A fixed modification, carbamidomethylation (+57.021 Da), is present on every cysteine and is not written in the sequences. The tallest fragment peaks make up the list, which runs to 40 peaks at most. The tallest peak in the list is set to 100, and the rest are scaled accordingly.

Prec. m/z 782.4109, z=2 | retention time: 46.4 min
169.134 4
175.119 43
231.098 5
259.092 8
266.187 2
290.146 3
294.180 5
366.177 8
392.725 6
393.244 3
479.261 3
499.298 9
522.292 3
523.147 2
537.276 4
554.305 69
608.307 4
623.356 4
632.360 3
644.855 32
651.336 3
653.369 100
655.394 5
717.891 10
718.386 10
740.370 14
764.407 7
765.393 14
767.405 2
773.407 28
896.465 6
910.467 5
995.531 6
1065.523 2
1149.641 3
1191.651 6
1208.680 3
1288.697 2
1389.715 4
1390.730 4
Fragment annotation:
y1 +R	175.119
y4 +PVQ	499.298
y6++ +ER	392.725
y10	1208.680
y11++ +P	653.369
y12++ +E	717.891
b2 +EE	259.092
b6	651.336
b9 +EER	1065.523
b12 +PVQ	1389.715
y7-NH3	896.465
y8-NH3	995.531
y10-NH3	1191.651
y11-NH3	1288.697
y11-NH3++	644.855
a2	231.098
p-H2O++	773.407
int. PPV	294.180
int. PPVVE	522.292
y12++ isotope	718.386
b12 isotope	1390.730
Call: EEPPVVEERPVQR
Probability: 99%
Other possibilities: n/a
Formula: C67H110N20O23; Calculated mass: 1562.8053 Da; Precursor mass error: +1.3 ppm; Matched intensity: 65%; From protein: Vasa intronic protein (101741313, H9JB09); Organism: Bombyx mori; Observed mass: 1562.807 Da

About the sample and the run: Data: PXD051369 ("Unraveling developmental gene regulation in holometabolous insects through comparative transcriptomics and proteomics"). Species of origin: Bombyx mori. Conditions of this sample: material: whole animal; time: egg, freshly laid (white); stage: egg. Digestion of the proteins employed trypsin. Fragmentation by HCD; spectra measured on Orbitrap Exploris 480.